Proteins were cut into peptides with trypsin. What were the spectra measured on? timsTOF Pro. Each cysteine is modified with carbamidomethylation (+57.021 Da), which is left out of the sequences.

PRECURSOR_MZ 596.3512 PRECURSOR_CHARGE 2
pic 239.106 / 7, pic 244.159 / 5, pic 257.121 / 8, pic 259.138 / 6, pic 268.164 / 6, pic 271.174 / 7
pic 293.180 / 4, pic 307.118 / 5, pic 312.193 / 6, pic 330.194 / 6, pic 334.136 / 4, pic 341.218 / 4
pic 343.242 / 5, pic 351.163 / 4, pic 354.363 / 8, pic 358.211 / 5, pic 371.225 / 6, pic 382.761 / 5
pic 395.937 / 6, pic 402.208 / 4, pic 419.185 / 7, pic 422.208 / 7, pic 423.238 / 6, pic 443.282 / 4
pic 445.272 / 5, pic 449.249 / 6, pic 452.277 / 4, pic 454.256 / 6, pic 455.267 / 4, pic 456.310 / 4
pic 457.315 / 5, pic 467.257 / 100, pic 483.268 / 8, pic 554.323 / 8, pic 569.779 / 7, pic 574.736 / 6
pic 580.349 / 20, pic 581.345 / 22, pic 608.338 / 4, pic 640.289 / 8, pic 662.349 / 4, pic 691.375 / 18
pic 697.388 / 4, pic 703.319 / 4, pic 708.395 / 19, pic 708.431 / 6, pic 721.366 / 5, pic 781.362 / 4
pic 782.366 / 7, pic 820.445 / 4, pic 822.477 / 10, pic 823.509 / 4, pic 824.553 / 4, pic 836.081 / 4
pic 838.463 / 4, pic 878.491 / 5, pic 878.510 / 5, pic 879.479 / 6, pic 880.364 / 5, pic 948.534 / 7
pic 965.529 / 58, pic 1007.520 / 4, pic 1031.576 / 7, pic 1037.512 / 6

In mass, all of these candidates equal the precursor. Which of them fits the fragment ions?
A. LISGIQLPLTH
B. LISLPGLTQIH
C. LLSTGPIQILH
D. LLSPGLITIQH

A: LISGIQLPLTH. The number of matched b and y ions is 6 for A, 3 for B, 4 for C and 3 for D.

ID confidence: 0.99
Annotation: 257.121: y(2), 467.257: y(4), 708.395: y(6), 878.491: y(8), 965.529: y(9), 483.268: y(9)(2+), 371.225: b(4), 449.249: y(4)-H2O, 691.375: y(6)-NH3